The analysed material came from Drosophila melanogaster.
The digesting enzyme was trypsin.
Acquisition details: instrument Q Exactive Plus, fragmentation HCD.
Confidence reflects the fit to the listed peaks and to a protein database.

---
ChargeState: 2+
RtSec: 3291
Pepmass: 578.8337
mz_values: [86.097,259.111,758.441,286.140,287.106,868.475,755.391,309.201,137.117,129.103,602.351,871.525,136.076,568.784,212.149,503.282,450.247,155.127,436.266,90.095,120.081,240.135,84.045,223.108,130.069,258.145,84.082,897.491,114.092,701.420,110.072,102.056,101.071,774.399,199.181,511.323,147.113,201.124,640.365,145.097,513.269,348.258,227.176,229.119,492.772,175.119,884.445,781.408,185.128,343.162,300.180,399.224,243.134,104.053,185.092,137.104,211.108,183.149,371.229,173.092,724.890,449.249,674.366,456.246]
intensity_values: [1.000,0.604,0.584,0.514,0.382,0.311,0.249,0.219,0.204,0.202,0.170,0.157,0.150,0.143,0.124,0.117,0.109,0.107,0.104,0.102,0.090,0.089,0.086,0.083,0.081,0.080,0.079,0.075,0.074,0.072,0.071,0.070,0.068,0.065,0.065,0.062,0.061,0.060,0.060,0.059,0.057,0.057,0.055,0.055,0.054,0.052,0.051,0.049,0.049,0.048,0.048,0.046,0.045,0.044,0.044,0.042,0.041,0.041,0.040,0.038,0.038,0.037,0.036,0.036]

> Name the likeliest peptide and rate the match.
GDIIGVVGHPGK[+8.0142] (secure)

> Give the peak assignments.
immonium L/I = 86.097 | y8 = 758.441 | b3 = 286.140 | y3 = 309.201 | y1-H2O = 137.117 | y6 = 602.351 | y9 = 871.525 | y2 = 212.149 | y5 = 503.282 | y1 = 155.127 | y9^2+ = 436.266 | a3 = 258.145 | y7 = 701.420 | immonium H = 110.072 | II-CO internal = 199.181 | DI-CO internal = 201.124 | II internal = 227.176 | DI internal = 229.119 | b11-H2O^2+ = 492.772 | b4 = 399.224 | a4 = 371.229 | b5 = 456.246

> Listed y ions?
y1, y2, y3, y5, y6, y7, y8 and y9.